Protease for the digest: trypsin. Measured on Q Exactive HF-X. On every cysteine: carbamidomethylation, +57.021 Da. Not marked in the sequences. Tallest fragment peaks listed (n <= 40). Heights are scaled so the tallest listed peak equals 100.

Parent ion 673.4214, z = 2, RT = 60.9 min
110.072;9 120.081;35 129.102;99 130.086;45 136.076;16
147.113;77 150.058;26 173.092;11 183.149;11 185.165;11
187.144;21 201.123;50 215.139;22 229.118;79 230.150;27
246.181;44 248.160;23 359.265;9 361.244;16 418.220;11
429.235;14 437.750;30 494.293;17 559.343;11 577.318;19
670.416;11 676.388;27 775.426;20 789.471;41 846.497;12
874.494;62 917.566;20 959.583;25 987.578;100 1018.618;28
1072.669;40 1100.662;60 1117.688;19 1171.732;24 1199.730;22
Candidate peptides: {"FNRPFLVLIVK": "near certain"}
Modified residues: none
Molecular formula: C67H108N16O13
Theoretical neutral mass: 1344.8282 Da
Error: +0.1 ppm
Bonds covered: 6 of 10
Measured neutral mass: 1344.828 Da
Order not fixed by the main ion series: F1-R3, P4-L6
Assigned peaks:
110.072;9 [unknown] 120.081;35 [imm. F] 129.102;99 [y1-H2O] 130.086;45 [y1-NH3] 136.076;16 [unknown]
147.113;77 [y1] 150.058;26 [unknown] 173.092;11 [unknown] 183.149;11 [unknown] 185.165;11 [unknown]
187.144;21 [unknown] 201.123;50 [unknown] 215.139;22 [unknown] 229.118;79 [unknown] 230.150;27 [unknown]
246.181;44 [y2] 248.160;23 [unknown] 359.265;9 [y3] 361.244;16 [unknown] 418.220;11 [b3]
429.235;14 [b7-NH3^2] 437.750;30 [b7^2] 494.293;17 [b8^2] 559.343;11 [unknown] 577.318;19 [unknown]
670.416;11 [unknown] 676.388;27 [unknown] 775.426;20 [b6] 789.471;41 [unknown] 846.497;12 [a7]
874.494;62 [b7] 917.566;20 [unknown] 959.583;25 [a8] 987.578;100 [b8] 1018.618;28 [unknown]
1072.669;40 [a9] 1100.662;60 [b9] 1117.688;19 [unknown] 1171.732;24 [a10] 1199.730;22 [b10]